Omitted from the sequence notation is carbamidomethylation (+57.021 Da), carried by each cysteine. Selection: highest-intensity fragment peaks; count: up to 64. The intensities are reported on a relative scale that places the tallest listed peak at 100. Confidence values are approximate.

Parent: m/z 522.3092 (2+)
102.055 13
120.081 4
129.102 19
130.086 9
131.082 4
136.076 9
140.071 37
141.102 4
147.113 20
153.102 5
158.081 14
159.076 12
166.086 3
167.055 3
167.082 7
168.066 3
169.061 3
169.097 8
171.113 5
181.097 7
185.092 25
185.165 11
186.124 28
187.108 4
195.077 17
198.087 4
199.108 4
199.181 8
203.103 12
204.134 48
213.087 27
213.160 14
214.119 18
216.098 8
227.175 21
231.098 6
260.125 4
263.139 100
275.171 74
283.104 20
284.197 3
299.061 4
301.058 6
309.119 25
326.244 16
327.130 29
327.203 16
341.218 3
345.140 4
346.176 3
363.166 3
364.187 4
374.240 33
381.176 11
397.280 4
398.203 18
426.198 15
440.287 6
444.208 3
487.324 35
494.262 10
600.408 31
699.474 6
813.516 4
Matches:
- ETNVILVAGK, 99%
Calculated monoisotopic mass: 1042.6023 Da
Error: +1.5 ppm
Intensity explained: 50%
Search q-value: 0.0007
From protein: Odorant binding protein I f (Obp1f, Q9QYU9)
Location: 127-136
Taxon: Rattus norvegicus
Order taken from the database: E1-T2
Assignments: 147.113 -> y1, 204.134 -> y2, 275.171 -> y3, 374.240 -> y4, 487.324 -> y5, 600.408 -> y6, 699.474 -> y7, 813.516 -> y8, 231.098 -> b2, 345.140 -> b3, 444.208 -> b4, 129.102 -> y1-H2O, 130.086 -> y1-NH3, 186.124 -> y2-H2O, 187.108 -> y2-NH3, 213.087 -> b2-H2O, 327.130 -> b3-H2O, 426.198 -> b4-H2O, 102.055 -> a1, 203.103 -> a2, 284.197 -> internal LVA, 326.244 -> internal VIL, 327.203 -> internal NVI, 341.218 -> internal LVAG, 397.280 -> internal ILVA, 440.287 -> internal NVIL

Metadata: The sample comes from Rattus norvegicus. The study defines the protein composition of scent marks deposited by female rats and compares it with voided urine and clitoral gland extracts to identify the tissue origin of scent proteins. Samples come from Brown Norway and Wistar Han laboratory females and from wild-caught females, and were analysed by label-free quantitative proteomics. Conditions of this sample: method: nanoLC-MS/MS, data-dependent acquisition, label-free. Enzyme: trypsin.